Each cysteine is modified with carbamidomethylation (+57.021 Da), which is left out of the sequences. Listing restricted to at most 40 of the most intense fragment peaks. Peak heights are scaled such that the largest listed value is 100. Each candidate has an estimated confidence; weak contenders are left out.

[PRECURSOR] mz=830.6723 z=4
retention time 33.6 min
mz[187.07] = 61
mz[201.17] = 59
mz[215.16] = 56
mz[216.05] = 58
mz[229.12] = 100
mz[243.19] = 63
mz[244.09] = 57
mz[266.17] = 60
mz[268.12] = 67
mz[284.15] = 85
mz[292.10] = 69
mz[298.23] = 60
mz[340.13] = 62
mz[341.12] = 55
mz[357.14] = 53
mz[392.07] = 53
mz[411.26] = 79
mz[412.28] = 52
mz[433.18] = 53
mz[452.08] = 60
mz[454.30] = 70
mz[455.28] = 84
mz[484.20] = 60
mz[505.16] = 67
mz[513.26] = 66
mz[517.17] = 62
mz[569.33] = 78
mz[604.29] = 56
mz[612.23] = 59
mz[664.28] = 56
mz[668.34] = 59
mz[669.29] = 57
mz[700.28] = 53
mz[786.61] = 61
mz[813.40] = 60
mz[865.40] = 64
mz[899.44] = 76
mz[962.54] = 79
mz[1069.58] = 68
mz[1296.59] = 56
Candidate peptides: {"LSSQDVPTAYAYELEAATIVQSSQVVDAVHK": "90%"}
Matched intensity: 29%
Cleavages seen: 9 of 30
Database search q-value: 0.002
From protein: pyruvate dehydrogenase (acetyl-transferring) (CHLRE_03g194200v5, A0A2K3DYL5)
Protein's organism: Chlamydomonas reinhardtii
Neutral mass: 3318.660 Da
Matched peaks:
m/z 201.17: b(2)
m/z 266.17: y(2)-H2O
m/z 284.15: y(2)
m/z 454.30: y(4)
m/z 513.26: b(5)-H2O
m/z 569.33: y(5)
m/z 668.34: y(6)
m/z 865.40: y(24) 3+
m/z 899.44: b(9)
m/z 1069.58: y(10)
m/z 1296.59: b(12)

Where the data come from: The sample originates from Chlamydomonas reinhardtii. Conditions of this sample: material: cells; genotype: expressing Venus-3xFLAG-tagged chloroplast protein; treatment: anti-FLAG affinity purification; medium: TP medium, air bubbling, 150 umol photons m-2 s-1 light; extract: FLAG pull-down eluate, in-gel tryptic digest. Digest: trypsin. MS/MS acquired on Orbitrap Fusion Lumos. Fragment tolerance: 0.5 m/z.